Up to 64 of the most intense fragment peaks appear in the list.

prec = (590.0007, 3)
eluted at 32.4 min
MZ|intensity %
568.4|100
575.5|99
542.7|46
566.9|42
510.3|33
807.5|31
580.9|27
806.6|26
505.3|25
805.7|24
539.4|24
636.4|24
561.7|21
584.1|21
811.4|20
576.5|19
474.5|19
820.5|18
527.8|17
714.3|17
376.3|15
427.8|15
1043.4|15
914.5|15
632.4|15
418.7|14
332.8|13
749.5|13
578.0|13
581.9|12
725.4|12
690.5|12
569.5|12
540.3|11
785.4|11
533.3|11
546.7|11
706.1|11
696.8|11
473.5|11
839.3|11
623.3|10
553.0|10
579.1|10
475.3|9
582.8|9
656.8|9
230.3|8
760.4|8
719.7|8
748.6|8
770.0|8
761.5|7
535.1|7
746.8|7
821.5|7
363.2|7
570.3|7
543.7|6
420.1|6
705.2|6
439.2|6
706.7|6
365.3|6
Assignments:
- 376.3: y1+
- 505.3: y2+
- 636.4: y3+
- 749.5: y4+
- 820.5: y5+
- 553.0: y8++
- 332.8: b3++
- 439.2: b5++
- 510.3: b7++
- 566.9: b8++
- 632.4: b9++
- 696.8: b10++
- 760.4: b4-H2O+
- 365.3: a1+
- 584.1: prec-H2O+++
- 821.5: y5+ isotope
Suggested sequence: (+229.16)-YRDNVAALMEK(+229.16)
Certainty: confident, 99%
Mods: a TMT 6/10/11-plex tag on the N-terminus and a TMT 6/10/11-plex tag on K11
Formula: C72[13C]8H132N18[15N]2O22S
Monoisotopic mass: 1766.9755 Da
Precursor mass error: +2.7 ppm
Intensity explained: 24%
Taxon: Mus musculus
Residues whose order the peaks leave open: Y1-D3, N4-V5

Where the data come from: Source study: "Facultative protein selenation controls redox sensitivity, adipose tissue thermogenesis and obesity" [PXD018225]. Organism: Mus musculus. The peptides result from digestion with trypsin. Run on LTQ Orbitrap Velos, fragmented with CID. Fragments were measured at unit resolution, so match them within 0.5 m/z.